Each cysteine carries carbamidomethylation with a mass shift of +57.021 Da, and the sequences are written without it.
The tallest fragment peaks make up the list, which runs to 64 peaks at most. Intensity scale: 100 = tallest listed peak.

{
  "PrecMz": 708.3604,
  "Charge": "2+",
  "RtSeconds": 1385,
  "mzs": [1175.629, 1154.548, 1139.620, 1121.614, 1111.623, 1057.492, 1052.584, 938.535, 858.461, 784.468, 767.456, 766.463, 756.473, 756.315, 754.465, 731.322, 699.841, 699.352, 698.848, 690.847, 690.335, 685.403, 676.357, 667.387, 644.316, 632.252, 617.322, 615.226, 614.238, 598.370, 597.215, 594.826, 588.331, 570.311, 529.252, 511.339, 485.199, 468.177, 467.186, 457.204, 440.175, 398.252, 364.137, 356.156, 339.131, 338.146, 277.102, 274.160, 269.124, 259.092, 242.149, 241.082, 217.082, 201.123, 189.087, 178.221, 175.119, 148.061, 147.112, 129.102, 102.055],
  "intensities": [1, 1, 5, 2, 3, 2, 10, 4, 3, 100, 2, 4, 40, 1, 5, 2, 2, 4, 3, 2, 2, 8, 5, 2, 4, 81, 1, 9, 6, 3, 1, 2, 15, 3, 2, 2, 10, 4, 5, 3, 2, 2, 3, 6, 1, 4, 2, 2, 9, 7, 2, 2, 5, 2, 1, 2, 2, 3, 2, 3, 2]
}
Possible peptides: {"LQRISSVPGNSEE": "very high, 99%"}
Formula: C58H98N18O23; Calculated monoisotopic mass: 1414.7052 Da; Bond coverage: 10 of 12; Specificity: one end was not made by the enzyme
Fragment ions: 102.055 is imm. E, 148.061 is y1+, 189.087 is internal-SE-CO, 201.123 is internal-IS, 217.082 is internal-SE, 242.149 is b2+, 259.092 is y2-H2O+, 269.124 is internal-PGN, 277.102 is y2+, 356.156 is internal-PGNS, 364.137 is y3+, 398.252 is b3+, 485.199 is internal-PGNSE, 511.339 is b4+, 570.311 is b11++, 598.370 is b5+, 614.238 is y6-H2O+, 615.226 is y6-NH3+, 632.252 is y6+, 667.387 is b6-H2O+, 685.403 is b6+, 699.352 is parent-H2O++, 699.841 is parent-NH3++, 731.322 is y7+, 756.473 is a7+, 766.463 is b7-H2O+, 767.456 is b7-NH3+, 784.468 is b7+, 938.535 is b9+, 1052.584 is b10+, 1111.623 is a11+, 1121.614 is b11-H2O+, 1139.620 is b11+

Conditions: The sample: run type: standard; material: synthetic tryptic peptide pool. The instrument in this experiment was Orbitrap Fusion ETD; ions were fragmented by HCD. Sample: chemically synthesised peptides.